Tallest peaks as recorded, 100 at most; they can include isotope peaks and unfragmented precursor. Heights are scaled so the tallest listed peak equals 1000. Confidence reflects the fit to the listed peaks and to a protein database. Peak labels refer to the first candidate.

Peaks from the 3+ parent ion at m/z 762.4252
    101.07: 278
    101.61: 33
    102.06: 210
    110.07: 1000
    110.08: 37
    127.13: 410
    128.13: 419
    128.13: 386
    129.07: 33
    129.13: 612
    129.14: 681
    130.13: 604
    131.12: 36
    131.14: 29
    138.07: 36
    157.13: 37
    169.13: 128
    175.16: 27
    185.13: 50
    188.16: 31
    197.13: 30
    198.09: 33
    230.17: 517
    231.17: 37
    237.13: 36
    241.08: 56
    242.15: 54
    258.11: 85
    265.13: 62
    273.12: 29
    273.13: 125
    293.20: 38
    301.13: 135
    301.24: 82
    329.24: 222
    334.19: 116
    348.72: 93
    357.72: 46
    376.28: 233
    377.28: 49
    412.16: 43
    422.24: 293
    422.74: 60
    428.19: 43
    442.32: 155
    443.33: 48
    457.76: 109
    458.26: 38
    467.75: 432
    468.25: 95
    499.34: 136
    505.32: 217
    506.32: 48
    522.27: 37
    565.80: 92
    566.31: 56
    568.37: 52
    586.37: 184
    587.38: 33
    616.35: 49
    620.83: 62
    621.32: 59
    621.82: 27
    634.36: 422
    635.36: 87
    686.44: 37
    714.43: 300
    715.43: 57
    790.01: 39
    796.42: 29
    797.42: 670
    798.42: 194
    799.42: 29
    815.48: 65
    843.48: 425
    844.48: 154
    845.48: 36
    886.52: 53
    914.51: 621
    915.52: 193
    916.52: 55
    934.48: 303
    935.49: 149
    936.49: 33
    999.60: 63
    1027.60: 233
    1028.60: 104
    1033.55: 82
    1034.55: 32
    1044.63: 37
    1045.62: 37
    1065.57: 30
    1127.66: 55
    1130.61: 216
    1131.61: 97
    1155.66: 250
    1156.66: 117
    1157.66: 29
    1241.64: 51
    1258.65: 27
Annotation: 376.28 is y1 | 505.32 is y2 | 634.36 is y3 | 797.42 is y4 | 934.48 is y5 | 467.75 is y5++ | 1033.55 is y6 | 1130.61 is y7 | 565.80 is y7++ | 329.24 is b1 | 442.32 is b2 | 499.34 is b3 | 586.37 is b4 | 714.43 is b5 | 843.48 is b6 | 914.51 is b7 | 1027.60 is b8 | 1155.66 is b9 | 616.35 is y3-H2O | 1241.64 is y8-NH3 | 620.83 is y8-H2O++ | 568.37 is b4-H2O | 301.24 is a1 | 686.44 is a5 | 815.48 is a6 | 886.52 is a7 | 999.60 is a8 | 1127.66 is a9 | 157.13 is internal AL-CO | 169.13 is internal PV-CO | 185.13 is internal AL | 197.13 is internal PV | 237.13 is internal VH | 242.15 is internal LQ | 258.11 is internal QE | 273.12 is internal GSQ | 273.13 is internal HY-CO | 301.13 is internal HY | 334.19 is internal PVH | 101.07 is immonium Q | 102.06 is immonium E | 110.07 is immonium H | 230.17 is tag ion | 127.13 is reporter ion | 128.13 is reporter ion | 128.13 is reporter ion | 129.13 is reporter ion | 129.14 is reporter ion | 130.13 is reporter ion | 131.14 is reporter ion | 231.17 is tag ion 13C | 377.28 is y1 13C | 443.33 is b2 13C | 468.25 is y5++ 13C | 506.32 is y2 13C | 566.31 is y7++ 13C | 587.38 is b4 13C | 635.36 is y3 13C | 715.43 is b5 13C | 798.42 is y4 13C | 799.42 is y4 13C2 | 844.48 is b6 13C | 845.48 is b6 13C2 | 915.52 is b7 13C | 916.52 is b7 13C2 | 935.49 is y5 13C | 936.49 is y5 13C2 | 1028.60 is b8 13C | 1034.55 is y6 13C | 1131.61 is y7 13C | 1156.66 is b9 13C | 1157.66 is b9 13C2
Peptide matches:
1. (+229.16)-VLGSQEALQPVHYEEK(+229.16): very high, 99%
Calculated mass: 2284.2469 Da; Precursor error: +3.0 ppm; Matched intensity: 90%; Backbone bonds with an ion: 15 of 15; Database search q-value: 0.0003; Precursor neutral mass: 2284.254 Da; Residues the ladder does not order: none

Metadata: Sample from Oryctolagus cuniculus. Conditions of this sample: strain: New Zealand White; material: left ventricular myocardium; tmt channels: daunorubicin-treated and saline control, 3 animals each. Proteolysis was carried out with trypsin. Fragmentation by HCD; spectra measured on Q Exactive.